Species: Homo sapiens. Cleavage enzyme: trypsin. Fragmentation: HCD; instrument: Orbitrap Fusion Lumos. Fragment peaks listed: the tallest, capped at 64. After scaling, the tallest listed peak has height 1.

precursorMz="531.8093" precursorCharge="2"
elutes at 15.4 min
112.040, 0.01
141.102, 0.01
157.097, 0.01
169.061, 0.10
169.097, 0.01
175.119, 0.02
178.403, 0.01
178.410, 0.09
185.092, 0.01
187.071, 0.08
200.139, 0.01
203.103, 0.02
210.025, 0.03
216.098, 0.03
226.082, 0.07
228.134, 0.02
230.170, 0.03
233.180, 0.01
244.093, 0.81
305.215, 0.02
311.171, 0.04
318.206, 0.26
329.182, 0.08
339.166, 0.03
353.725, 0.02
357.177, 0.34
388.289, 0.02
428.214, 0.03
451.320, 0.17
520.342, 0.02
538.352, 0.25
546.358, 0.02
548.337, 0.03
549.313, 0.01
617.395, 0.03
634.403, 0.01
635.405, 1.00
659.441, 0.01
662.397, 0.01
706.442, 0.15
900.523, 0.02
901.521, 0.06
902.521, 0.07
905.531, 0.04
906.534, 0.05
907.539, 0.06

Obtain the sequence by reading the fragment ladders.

Precursor neutral mass is 1061.604 Da (m/z 531.8093, charge state 2+).

Starting from water plus a proton (19.018), the y series reads from the C-terminus:
y1 451.320: +432.302 = K(+304.21)
y2 538.352: +87.032 = S
y3 635.405: +97.053 = P
y4 706.442: +71.037 = A
Final y -> MH+: 356.17 = unidentified residues

b series, N-terminal residue first, counted from a proton (1.007):
b? 187.071: +186.064 = a gap that fits W, or A + D, or E + G (order open)
b? 244.093: +57.022 = G
b? 357.177: +113.084 = L/I
b? 428.214: +71.037 = A
Remaining mass between the last b ion and MH+ - H2O: 616.39 = unidentified residues

Putting the steps together: [186.064 Da]GLAPSK[+304.2071]. This is not a full sequence. L = Leu or Ile.

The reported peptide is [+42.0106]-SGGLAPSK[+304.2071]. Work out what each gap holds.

The gap of 186.064 is [+42.0106]-SG, calculated 186.064.
Whole peptide: calculated 1061.604 Da, measured 1061.604.

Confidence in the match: 99%
Peaks accounted for:
635.405: y3+
244.093: b3+
357.177: b4+
538.352: y2+
451.320: y1+
706.442: y4+
169.061: b2-H2O+
329.182: a4+
187.071: b2+
226.082: b3-H2O+
339.166: b4-H2O+
428.214: b5+
617.395: y3-H2O+
216.098: a3+
228.134: internal-GGL
305.215: tag ion
353.725: y4++
520.342: y2-H2O+
141.102: internal-AP-CO
185.092: internal-PS
157.097: internal-PS-CO
169.097: internal-AP